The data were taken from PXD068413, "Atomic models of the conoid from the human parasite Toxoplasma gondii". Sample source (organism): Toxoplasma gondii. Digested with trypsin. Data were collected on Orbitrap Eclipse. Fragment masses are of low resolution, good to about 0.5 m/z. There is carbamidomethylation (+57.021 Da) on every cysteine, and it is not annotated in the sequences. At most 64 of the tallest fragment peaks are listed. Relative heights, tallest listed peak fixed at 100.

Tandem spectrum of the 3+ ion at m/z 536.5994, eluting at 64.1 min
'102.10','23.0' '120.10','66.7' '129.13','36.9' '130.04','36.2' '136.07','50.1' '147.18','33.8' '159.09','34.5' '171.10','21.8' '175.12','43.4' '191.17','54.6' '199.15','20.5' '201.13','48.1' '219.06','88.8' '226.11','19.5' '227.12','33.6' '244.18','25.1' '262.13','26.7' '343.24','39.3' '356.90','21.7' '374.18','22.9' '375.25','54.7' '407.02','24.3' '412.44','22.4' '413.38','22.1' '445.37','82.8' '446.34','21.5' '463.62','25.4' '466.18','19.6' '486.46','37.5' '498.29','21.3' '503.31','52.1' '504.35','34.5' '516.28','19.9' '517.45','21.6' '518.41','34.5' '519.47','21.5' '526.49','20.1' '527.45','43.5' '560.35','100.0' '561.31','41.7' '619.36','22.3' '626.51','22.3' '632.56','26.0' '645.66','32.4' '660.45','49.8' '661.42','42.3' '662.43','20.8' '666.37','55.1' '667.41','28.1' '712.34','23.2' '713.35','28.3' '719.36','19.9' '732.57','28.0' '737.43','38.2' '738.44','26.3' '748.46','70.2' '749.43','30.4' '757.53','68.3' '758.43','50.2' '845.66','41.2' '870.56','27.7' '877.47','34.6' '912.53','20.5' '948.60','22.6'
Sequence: AFVWGVAESTDAAQR, 99%
Formula: C71H106N20O23; Error: +1.5 ppm; Explained intensity: 32%; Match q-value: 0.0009; Protein match: Uncharacterized protein (TGME49_309760, A0A125YL18); Taxon: Toxoplasma gondii; Residues the ladder does not order: A1-V6, A13-Q14
Ion assignments: 120.10 -> imm. F; 159.09 -> imm. W; 175.12 -> y1+; 191.17 -> a2+; 201.13 -> b2-H2O+; 374.18 -> y3+; 445.37 -> y4+; 446.34 -> y4+ M+1; 560.35 -> y5+; 660.45 -> b6+; 661.42 -> y6+; 662.43 -> y6+ M+1; 748.46 -> y7+; 749.43 -> y7+ M+1; 877.47 -> y8+; 948.60 -> y9+